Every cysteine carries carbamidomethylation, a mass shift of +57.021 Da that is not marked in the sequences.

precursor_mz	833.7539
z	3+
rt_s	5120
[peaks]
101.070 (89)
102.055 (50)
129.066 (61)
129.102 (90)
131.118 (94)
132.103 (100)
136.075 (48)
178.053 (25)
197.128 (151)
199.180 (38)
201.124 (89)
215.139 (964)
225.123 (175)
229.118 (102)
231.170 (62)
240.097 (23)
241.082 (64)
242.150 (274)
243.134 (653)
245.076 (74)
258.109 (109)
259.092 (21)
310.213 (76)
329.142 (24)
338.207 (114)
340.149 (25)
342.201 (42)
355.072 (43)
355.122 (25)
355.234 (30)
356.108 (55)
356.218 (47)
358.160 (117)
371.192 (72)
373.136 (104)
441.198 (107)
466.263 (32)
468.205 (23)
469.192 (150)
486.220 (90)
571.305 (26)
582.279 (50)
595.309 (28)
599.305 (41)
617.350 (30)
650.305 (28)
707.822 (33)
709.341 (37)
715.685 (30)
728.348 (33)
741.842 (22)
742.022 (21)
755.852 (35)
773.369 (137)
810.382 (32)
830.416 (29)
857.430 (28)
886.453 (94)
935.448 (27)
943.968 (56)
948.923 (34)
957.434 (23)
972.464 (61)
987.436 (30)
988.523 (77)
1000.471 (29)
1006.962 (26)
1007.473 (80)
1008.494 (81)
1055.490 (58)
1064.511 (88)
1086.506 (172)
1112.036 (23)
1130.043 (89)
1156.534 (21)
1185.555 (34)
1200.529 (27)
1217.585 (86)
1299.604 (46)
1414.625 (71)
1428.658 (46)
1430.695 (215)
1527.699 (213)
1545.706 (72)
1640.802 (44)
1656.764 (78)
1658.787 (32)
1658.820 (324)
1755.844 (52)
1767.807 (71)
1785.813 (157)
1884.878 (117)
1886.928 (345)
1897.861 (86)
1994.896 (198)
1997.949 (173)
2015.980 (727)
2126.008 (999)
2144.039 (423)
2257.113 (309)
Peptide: EIIQEDILDNVNDKNEKEEVI
How sure: firm, 99%
Elemental formula: C106H175N27O42
Calculated mass: 2498.2388 Da
Matched intensity: 71%
Cleavages seen: 13 of 20
Precursor neutral mass: 2498.240 Da
Stretches of unproven order: E1-I2, N10-V11, N12-D13, K14-E16, K17-E19
Marked peaks: 101.07 immonium Q | 102.06 a1 | 132.10 y1 | 201.12 int(DI-28) | 215.14 a2 | 225.12 b2-18 | 229.12 int(DI) | 231.17 y2 | 240.10 int(QE-18) | 241.08 int(EE-18) | 242.15 int(IQ) | 243.13 b2 | 245.08 int(ED) | 258.11 int(QE) | 259.09 int(EE) | 338.21 b3-18 | 340.15 int(EDI-18) | 342.20 y3-18 | 355.12 int(QED-18) | 355.23 int(IIQ) | 356.22 b3 | 358.16 int(EDI) | 371.19 int(IQE) | 373.14 int(QED) | 466.26 b4-18 | 486.22 int(IQED) | 595.31 b5-18 | 617.35 y5 | 728.35 b6 | 773.37 y13^2 | 886.45 y15^2 | 935.45 y16-17^2 | 943.97 y16^2 | 988.52 y8 | 1008.49 y17^2 | 1217.59 y10 | 1430.70 y12 | 1527.70 y13-18 | 1640.80 y14-18 | 1658.82 y14 | 1886.93 y16 | 1997.95 y17-18 | 2015.98 y17 | 2126.01 y18-18 | 2144.04 y18 | 2257.11 y19

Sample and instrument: The sample analysed here came from Mus musculus. Was there a digestion step? No, the peptides were measured without protease treatment. Mass spectrometer: Q Exactive.